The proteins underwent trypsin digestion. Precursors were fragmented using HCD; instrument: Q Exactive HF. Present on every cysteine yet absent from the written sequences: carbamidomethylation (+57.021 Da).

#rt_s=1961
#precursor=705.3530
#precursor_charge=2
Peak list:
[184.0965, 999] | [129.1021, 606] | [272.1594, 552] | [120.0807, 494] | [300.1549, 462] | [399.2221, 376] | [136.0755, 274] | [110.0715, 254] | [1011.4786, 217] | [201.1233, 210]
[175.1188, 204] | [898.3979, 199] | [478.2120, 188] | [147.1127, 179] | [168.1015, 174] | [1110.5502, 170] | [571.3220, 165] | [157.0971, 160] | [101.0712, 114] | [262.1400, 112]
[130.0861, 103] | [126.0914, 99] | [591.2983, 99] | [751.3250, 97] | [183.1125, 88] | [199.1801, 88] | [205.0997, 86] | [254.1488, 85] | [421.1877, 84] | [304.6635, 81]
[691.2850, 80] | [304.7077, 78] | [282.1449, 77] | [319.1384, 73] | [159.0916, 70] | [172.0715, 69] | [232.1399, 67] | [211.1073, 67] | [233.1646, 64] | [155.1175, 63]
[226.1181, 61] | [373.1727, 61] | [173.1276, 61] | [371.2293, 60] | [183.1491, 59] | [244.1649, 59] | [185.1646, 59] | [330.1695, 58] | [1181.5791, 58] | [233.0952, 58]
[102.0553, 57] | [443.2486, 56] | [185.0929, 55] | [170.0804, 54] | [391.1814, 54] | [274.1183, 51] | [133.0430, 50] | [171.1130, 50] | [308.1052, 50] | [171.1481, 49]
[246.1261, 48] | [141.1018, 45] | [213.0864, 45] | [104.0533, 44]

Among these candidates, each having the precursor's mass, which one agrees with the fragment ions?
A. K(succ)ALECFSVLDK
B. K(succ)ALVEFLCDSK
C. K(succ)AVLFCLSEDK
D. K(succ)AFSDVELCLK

C

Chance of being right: 99%
Interpreted peaks:
- 147.1127: y1
- 262.1400: y2
- 391.1814: y3
- 478.2120: y4
- 591.2983: y5
- 751.3250: y6
- 898.3979: y7
- 1011.4786: y8
- 1110.5502: y9
- 1181.5791: y10
- 300.1549: b2
- 399.2221: b3
- 129.1021: y1-18
- 130.0861: y1-17
- 373.1727: y3-18
- 282.1449: b2-18
- 201.1233: a1
- 272.1594: a2
- 371.2293: a3
- 171.1130: int AV
- 308.1052: int FC
- 421.1877: int LFC
- 102.0553: Imm-E
- 120.0807: Imm-F
- 133.0430: Imm-C(cam)